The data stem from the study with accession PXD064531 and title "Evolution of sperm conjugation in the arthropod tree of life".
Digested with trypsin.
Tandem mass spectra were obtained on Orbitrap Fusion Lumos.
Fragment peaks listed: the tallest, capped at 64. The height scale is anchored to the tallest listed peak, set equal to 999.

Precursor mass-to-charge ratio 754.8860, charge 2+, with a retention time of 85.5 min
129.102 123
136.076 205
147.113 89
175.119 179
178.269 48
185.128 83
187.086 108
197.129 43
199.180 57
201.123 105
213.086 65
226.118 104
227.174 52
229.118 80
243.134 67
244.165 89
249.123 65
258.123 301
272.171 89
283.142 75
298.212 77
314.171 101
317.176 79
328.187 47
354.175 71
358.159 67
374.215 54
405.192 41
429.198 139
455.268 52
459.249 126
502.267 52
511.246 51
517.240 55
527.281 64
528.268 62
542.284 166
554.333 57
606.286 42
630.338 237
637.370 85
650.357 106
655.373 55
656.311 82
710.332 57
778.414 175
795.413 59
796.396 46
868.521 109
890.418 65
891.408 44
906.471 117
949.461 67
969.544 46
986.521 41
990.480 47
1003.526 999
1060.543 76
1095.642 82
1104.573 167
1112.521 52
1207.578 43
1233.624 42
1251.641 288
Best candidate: AWFTPQQYIQAR
Estimated probability: 99%
Modified residues: none
Molecular formula: C71H101N19O18
Error: +0.2 ppm
Cleavages seen: 8 of 11
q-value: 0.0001
Observed mass: 1507.757 Da
Residues the ladder does not order: A1-W2, Y8-I9, Q10-A11
Fragment ions:
y8 1003.526
b2 258.123
y10 1251.641
Imm-Y 136.076
y1 175.119
y6 778.414
y9 1104.573
y7 906.471
y5 650.357
PQ internal 226.118
PQQ internal 354.175
FT internal 249.123
PQQY internal 517.240
y3 374.215
y8++ 502.267
y10-H2O 1233.624
b3 405.192